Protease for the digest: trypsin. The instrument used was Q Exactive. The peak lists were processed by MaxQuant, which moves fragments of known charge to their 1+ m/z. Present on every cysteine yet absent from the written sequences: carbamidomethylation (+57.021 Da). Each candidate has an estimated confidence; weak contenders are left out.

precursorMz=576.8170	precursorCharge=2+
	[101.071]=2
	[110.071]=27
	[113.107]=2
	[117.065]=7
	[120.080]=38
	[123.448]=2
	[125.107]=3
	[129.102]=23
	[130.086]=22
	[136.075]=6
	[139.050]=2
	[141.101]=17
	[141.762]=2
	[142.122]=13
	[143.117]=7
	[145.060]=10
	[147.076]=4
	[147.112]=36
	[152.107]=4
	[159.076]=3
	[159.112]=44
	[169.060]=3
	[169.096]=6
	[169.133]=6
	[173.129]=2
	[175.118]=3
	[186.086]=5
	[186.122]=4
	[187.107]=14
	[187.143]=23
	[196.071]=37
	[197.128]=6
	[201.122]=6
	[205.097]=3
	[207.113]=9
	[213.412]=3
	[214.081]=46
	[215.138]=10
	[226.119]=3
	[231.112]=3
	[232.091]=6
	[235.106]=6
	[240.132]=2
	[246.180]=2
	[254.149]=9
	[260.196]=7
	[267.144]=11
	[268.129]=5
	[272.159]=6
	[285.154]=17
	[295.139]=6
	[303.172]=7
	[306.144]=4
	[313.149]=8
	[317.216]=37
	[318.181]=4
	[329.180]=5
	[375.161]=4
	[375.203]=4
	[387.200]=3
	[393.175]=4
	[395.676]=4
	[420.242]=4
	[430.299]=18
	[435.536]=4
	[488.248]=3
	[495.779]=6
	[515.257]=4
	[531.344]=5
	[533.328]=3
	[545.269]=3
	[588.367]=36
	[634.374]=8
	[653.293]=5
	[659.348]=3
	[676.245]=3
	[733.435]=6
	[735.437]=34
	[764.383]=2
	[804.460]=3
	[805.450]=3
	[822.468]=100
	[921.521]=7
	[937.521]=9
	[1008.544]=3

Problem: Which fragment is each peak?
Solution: a2 (117.07), F immonium (120.08), y1-H2O (129.10), y1-NH3 (130.09), b2 (145.06), y1 (147.11), internal GT (159.08), internal SV-CO (159.11), internal SV-H2O (169.10), internal SV (187.11), internal TI-CO (187.14), internal TI-H2O (197.13), internal FG (205.10), internal SF-CO (207.11), b3-H2O (214.08), internal TI (215.14), b3 (232.09), internal SF (235.11), internal GTI-H2O (254.15), y2 (260.20), internal GTI (272.16), internal FGT (306.14), b4-H2O (313.15), y3 (317.22), internal GTIG (329.18), internal SFGT (393.18), y4 (430.30), y10-H2O 2+ (495.78), y5 (531.34), y6 (588.37), y7 (735.44), y8-H2O (804.46), y8 (822.47)

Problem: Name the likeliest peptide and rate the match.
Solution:
1) GSSVSFGTIGLK (0.99)

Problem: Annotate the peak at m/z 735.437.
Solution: m/z 735.437, ion y7, the last 7 residues (FGTIGLK), charge 1+.